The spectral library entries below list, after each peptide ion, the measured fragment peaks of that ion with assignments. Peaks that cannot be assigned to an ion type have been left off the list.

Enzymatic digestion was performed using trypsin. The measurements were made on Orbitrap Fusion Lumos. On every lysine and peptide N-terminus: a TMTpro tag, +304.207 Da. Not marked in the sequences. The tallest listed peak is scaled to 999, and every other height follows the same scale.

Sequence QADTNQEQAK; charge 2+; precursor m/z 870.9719
305.214   305 (tag ion)
405.278   246 (a1)
433.273   982 (b1)
451.320   954 (y1)
476.315   66 (a2)
504.310   349 (b2)
522.358   650 (y2)
619.337   999 (b3)
633.389   137 (y3-NH3)
650.416   539 (y3)
720.386   246 (b4)
761.449   71 (y4-H2O)
779.458   495 (y4)
834.426   397 (b5)
861.966   318 (p-H2O²⁺)
862.460   865 (p-NH3²⁺)
890.489   111 (y5-NH3)
907.515   279 (y5)
934.495   100 (a6)
962.484   500 (b6)
1021.559   243 (y6)
1063.536   128 (a7)
1091.529   645 (b7)
1122.607   624 (y7)
1191.594   104 (a8)
1202.564   121 (b8-NH3)
1219.586   543 (b8)
1237.632   306 (y8)
1273.602   93 (b9-NH3)
1290.626   481 (b9)
1308.666   500 (y9)
How sure: 99%

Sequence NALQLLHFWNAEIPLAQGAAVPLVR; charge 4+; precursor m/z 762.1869
175.118   75 (y1)
183.149   196 (int(IP-CO))
200.102   83 (int(AQ))
211.144   165 (int(IP))
282.180   65 (int(PLA))
410.238   120 (int(PLAQ))
467.297   113 (y4-NH3)
484.322   261 (y4)
490.296   64 (b2)
538.300   51 (int(PLAQGA))
547.833   297 (b7²⁺)
583.393   145 (y5)
596.359   73 (y12²⁺)
621.367   283 (b8²⁺)
654.429   179 (y6)
714.410   140 (b9²⁺)
725.467   214 (y7)
731.435   104 (b4)
771.428   263 (b10²⁺)
782.485   622 (y8)
806.948   340 (b11²⁺)
844.521   122 (b5)
862.959   145 (b12-NH3²⁺)
871.469   999 (b12²⁺)
893.520   115 (y9-NH3)
910.547   286 (y9)
928.010   324 (b13²⁺)
957.603   244 (b6)
981.579   178 (y10)
1094.669   73 (b7)
1191.720   73 (y12)
How sure: 99%

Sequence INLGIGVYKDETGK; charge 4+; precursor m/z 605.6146
136.075   126 (imm. Y)
245.077   29 (int(DE))
305.215   129 (tag ion)
390.304   34 (a1)
418.299   148 (b1)
451.320   103 (y1)
501.292   29 (y13⁴⁺)
508.341   312 (y2)
532.341   510 (b2)
548.336   65 (int(KD))
596.371   72 (int(YK))
609.389   293 (y3)
617.431   46 (a3)
643.384   214 (y6²⁺)
645.425   131 (b3)
677.380   35 (int(KDE))
702.447   999 (b4)
711.399   119 (int(YKD))
715.911   53 (y7-H2O²⁺)
724.916   268 (y7²⁺)
738.430   78 (y4)
752.461   55 (int(GVYK))
802.960   226 (y9²⁺)
815.536   135 (b5)
840.439   58 (int(YKDE))
853.457   113 (y5)
872.552   340 (b6)
971.619   72 (b7)
How sure: 99%

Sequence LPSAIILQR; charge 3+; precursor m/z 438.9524
175.118   188 (y1)
242.149   53 (int(LQ))
286.150   158 (y2-NH3)
303.176   198 (y2)
305.214   99 (tag ion)
390.302   154 (a1)
399.234   81 (y3-NH3)
416.259   618 (y3)
418.297   999 (b1)
433.271   34 (p-NH3³⁺)
512.317   42 (y4-NH3)
529.344   952 (y4)
574.387   46 (a3)
584.370   398 (b3-H2O)
602.381   330 (b3)
642.427   368 (y5)
645.424   108 (a4)
655.410   93 (b4-H2O)
673.419   490 (b4)
713.465   160 (y6)
786.507   158 (b5)
800.498   101 (y7)
How sure: 99%

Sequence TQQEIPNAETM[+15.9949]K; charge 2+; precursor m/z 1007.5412
305.214   167 (tag ion)
406.261   217 (b1)
451.320   322 (y1)
534.320   184 (b2)
635.403   251 (y3-CH4SO)
662.382   229 (b3)
699.401   132 (y3)
791.420   999 (b4)
904.506   923 (b5)
1046.579   574 (y7-CH4SO)
1047.584   682 (y7-CH4SO iso1)
1110.576   587 (y7)
1111.580   667 (y7 iso1)
1315.683   121 (b9)
How sure: 99%

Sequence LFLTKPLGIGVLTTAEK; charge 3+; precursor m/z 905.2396
305.214   317 (tag ion)
390.303   193 (a1)
418.298   612 (b1)
451.319   672 (y1)
534.357   66 (int(TK))
565.366   405 (b2)
580.362   399 (y2)
597.401   69 (b5-H2O²⁺)
606.403   999 (b5²⁺)
651.398   495 (y3)
678.449   399 (b3)
711.471   343 (b7²⁺)
739.981   525 (b8²⁺)
752.445   486 (y4)
779.496   251 (b4)
796.523   547 (b9²⁺)
825.034   581 (b10²⁺)
853.492   651 (y5)
874.568   465 (b11²⁺)
899.570   186 (p-NH3³⁺)
931.109   323 (b12²⁺)
966.577   499 (y6)
968.108   127 (y13²⁺)
981.629   133 (b13²⁺)
982.133   177 (b13²⁺ iso1)
1018.640   77 (y14²⁺)
1065.646   99 (y7)
1122.666   606 (y8)
1132.198   59 (b16²⁺)
1132.697   91 (b16²⁺ iso1)
1148.706   101 (y16²⁺)
1149.206   218 (y16²⁺ iso1)
1211.799   278 (b5)
1292.771   250 (y10)
1484.907   56 (y12-H2O)
1502.906   590 (y12)
How sure: 99%